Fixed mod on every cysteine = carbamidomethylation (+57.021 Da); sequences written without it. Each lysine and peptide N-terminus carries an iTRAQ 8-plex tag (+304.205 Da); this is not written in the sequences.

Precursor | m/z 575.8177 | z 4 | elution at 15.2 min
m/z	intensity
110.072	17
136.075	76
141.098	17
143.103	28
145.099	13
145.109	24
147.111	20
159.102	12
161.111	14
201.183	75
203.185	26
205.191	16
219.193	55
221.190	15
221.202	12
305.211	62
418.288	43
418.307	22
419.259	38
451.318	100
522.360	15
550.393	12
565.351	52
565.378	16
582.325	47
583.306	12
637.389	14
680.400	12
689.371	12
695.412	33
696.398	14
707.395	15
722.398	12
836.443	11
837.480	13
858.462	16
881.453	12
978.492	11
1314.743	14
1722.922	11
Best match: LFDDSKEEYNK
Estimated confidence: 0.99
Alternative assignments: none found
Modified residues: only the fixed ones
Chemical formula: C82[13C]21H162N23[15N]3O32
Monoisotopic mass: 2299.2464 Da
Bonds covered: 5 of 10
Measured neutral mass: 2299.242 Da
Residues whose order the peaks leave open: L1-D3, D4-K6, E8-Y9
Labelled peaks: y1 451.32 | y2 565.35 | b3 680.40 | b6 1314.74 | b7++ 722.40 | Y immonium 136.08 | whole tag 305.21

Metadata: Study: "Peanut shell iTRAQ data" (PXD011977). Sample species: Arachis hypogaea. Experimental condition: run type: fraction series; material: shell; extract: high-pH reversed-phase peptide fraction; itraq channels: mixed treatment conditions. Proteins were cut into peptides with trypsin. Data were collected on TripleTOF 5600.